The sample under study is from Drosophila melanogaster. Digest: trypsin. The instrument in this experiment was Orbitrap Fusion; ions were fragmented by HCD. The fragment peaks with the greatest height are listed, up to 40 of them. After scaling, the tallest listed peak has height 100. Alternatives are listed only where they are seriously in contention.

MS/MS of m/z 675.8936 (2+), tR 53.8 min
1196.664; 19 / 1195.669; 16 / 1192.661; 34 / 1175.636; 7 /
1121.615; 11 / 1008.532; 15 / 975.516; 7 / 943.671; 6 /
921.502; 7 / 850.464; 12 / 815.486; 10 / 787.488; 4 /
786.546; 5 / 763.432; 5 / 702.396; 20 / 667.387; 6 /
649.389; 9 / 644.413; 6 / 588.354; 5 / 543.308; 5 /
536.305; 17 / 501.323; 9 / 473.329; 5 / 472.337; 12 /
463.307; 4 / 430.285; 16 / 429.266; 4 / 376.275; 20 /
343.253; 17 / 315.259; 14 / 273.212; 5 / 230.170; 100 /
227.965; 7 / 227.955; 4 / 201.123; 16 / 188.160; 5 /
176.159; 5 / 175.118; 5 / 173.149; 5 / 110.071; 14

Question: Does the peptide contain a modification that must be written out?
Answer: Yep: a TMT 6/10/11-plex tag on the N-terminus, carbamidomethylation on C7 and a TMT 6/10/11-plex tag on K8.

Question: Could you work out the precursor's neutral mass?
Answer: 1349.773 Da, where the mass equals 2 times (m/z − 1.00728).

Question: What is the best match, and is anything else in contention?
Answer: [TMT6plex]-LSASNLC[Carbamidomethyl]K[TMT6plex] (almost certain)

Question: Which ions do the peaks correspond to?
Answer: y1 at 376.275, y2 at 536.305, y3 at 649.389, y4 at 763.432, y5 at 850.464, y6 at 921.502, y7 at 1008.532, b1 at 343.253, b2 at 430.285, b3 at 501.323, b4 at 588.354, b5 at 702.396, b6 at 815.486, b7 at 975.516, a1 at 315.259, a3 at 473.329, a6 at 787.488, intact tag at 230.170

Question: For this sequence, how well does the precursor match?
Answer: The calculated m/z equals 675.8944; accordingly, the error equals -1.2 ppm.